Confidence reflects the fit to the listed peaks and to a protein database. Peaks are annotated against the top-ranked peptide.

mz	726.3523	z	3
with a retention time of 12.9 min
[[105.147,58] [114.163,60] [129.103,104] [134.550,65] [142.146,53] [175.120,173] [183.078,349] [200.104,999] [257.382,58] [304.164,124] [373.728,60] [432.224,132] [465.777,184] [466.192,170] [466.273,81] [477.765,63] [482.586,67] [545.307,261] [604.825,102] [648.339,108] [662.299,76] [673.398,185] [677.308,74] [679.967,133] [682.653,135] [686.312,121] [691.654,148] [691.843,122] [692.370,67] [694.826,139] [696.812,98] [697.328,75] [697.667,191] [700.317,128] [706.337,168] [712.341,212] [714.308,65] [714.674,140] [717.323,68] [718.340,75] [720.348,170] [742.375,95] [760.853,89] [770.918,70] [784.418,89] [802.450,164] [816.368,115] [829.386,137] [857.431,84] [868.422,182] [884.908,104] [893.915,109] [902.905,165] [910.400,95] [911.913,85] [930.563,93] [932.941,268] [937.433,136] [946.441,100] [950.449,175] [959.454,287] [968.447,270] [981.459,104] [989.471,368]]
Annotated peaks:
m/z 175.12: y_1
m/z 304.16: y_2
m/z 432.22: y_3
m/z 545.31: y_4
m/z 673.40: y_5
m/z 802.45: y_6
m/z 465.78: y_7++
m/z 604.83: y_9++
m/z 648.34: y_10++
m/z 691.84: y_11++
m/z 742.38: y_12++
m/z 868.42: y_14++
m/z 932.94: y_15++
m/z 989.47: y_16++
m/z 200.10: b_2
m/z 937.43: b_16++
m/z 183.08: b_2-NH3
m/z 720.35: parent-H2O+++
Matches:
1. AQIEETTSSYDKEKLQER plus a sodium ion in place of a proton (+21.982 Da), site not determined - 90%
Measured neutral mass: 2176.035 Da

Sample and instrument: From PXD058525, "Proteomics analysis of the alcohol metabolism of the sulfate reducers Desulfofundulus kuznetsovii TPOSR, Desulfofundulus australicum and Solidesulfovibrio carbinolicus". Experimental condition: material: cells; genotype: wild type; treatment: electron donor: ethanol; dose: 20 mM; medium: sulfate basal medium with cobalt and vitamin B12; time: mid-exponential phase. For digestion, trypsin was used. MS/MS on Orbitrap Exploris 480, fragmentation by HCD.